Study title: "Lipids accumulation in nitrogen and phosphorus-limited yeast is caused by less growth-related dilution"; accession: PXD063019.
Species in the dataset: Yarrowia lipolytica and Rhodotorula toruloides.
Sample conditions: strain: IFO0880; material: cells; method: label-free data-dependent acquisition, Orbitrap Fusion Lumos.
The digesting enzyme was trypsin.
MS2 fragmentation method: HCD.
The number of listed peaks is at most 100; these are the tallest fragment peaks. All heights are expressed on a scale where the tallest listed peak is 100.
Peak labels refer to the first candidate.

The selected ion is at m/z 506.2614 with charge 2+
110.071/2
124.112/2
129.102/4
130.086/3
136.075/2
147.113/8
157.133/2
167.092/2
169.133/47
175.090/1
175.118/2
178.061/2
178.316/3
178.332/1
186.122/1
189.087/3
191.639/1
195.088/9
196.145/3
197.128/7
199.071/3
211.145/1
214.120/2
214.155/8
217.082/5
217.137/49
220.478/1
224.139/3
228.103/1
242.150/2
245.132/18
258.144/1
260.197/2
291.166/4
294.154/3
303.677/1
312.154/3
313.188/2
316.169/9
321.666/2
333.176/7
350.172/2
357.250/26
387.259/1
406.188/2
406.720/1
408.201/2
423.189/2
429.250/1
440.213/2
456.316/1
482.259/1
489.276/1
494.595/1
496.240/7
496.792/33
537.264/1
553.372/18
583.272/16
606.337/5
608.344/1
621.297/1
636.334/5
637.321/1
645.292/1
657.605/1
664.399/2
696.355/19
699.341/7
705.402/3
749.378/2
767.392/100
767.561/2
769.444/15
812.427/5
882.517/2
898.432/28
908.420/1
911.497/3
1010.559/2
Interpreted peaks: y1 (147.11), y3 (333.18), y4 (496.24), y5 (583.27), y6 (696.36), y7 (767.39), y8 (898.43), b2 (245.13), b3 (316.17), b4 (429.25), y1-H2O (129.10), y1-NH3 (130.09), y2-H2O (258.14), y7-H2O (749.38), a2 (217.14), Imm-Y (136.08)
Best match: LMALSYGEK
Confidence in the match: 99%
Elemental formula: C45H74N10O14S; Calculated mass: 1010.5107 Da; Explained intensity: 49%; Precursor neutral mass: 1010.508 Da; Residues the ladder does not order: G7-E8
Probably co-isolated: GHVNVVVIGHVDSGK/3 at m/z 506.28, with b2 (195.09), y3 (291.17), b3 (294.15), b4 (408.20), b6 (606.34), y7 (699.34), b7 (705.40), y8 (812.43), y9 (911.50), y10 (1010.56)